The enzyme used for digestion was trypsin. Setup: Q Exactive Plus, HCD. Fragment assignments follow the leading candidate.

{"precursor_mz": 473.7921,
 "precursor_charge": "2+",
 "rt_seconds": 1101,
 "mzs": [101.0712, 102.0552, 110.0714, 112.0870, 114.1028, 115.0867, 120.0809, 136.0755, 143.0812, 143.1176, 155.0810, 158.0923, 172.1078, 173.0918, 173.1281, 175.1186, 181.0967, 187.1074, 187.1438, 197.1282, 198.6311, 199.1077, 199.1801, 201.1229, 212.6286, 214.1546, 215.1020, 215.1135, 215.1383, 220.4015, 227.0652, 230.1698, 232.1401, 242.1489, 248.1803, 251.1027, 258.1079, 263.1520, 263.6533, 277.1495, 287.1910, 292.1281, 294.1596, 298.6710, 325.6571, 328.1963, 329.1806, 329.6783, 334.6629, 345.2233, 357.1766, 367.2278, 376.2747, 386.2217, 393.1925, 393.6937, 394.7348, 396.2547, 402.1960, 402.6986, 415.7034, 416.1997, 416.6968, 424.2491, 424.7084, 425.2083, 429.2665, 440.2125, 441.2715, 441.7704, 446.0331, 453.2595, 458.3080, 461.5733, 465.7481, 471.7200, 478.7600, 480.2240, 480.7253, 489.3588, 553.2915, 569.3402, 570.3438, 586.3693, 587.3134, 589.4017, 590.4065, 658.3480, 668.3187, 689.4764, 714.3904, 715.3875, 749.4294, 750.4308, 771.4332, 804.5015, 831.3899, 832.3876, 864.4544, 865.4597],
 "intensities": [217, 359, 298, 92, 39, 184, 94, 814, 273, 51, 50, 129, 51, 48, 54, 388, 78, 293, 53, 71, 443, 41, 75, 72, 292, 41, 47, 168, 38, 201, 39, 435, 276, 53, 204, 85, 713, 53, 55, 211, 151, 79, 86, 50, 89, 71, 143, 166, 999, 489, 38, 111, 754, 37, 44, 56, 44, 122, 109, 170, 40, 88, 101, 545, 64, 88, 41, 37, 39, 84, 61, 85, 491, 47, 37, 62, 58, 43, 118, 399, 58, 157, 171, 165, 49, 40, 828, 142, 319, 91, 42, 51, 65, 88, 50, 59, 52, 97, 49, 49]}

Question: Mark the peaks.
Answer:
376.2747	y1
489.3588	y2
590.4065	y3
689.4764	y4
804.5015	y5
143.0812	b2
258.1079	b3
357.1766	b4
429.2665	y6-H2O++
440.2125	b5-H2O
553.2915	b6-H2O
115.0867	a2
329.1806	a4
230.1698	whole tag

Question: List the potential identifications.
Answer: AADVTLK(tmt)
Estimated probability: 98%

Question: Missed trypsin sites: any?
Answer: The peptide contains none.